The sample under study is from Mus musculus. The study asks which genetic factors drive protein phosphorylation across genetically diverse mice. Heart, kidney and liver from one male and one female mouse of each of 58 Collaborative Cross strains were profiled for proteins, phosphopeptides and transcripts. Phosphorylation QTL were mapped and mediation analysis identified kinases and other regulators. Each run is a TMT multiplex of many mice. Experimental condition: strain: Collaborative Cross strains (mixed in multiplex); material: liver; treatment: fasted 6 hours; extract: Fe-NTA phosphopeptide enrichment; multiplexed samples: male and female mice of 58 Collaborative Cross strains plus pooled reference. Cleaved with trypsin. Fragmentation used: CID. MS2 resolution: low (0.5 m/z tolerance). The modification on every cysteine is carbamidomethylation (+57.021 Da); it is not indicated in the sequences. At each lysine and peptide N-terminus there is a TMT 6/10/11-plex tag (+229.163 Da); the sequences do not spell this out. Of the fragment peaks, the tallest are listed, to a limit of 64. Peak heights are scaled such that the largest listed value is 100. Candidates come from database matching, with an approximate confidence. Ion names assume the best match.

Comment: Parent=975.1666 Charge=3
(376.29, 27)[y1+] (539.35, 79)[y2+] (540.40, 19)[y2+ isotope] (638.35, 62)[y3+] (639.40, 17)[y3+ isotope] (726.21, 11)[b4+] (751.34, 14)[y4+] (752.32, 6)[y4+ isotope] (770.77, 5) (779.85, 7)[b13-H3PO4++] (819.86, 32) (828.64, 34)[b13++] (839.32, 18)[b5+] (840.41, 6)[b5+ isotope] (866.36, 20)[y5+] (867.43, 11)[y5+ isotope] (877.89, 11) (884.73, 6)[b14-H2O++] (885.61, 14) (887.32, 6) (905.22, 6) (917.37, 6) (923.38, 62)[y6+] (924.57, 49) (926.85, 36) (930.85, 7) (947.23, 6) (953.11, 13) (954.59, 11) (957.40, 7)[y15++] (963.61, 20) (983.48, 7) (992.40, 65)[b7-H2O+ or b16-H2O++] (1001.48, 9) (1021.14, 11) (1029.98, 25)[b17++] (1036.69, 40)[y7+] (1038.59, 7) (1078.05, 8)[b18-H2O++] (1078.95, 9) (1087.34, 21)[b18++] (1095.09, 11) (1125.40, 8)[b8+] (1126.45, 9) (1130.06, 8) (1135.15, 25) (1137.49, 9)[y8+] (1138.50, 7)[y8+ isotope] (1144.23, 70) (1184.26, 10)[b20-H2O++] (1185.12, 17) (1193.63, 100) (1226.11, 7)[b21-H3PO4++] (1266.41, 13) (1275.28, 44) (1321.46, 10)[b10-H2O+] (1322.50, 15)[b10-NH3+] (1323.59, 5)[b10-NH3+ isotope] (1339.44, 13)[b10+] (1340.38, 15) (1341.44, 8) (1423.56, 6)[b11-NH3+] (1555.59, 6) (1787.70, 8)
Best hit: SVT[+79.9663]ELNGDTITNTMTLGDIVYK, probability 60%; else S[+79.9663]VTELNGDTITNTMTLGDIVYK, probability 40%
The fragments leave the site open.
Protein's organism: Mus musculus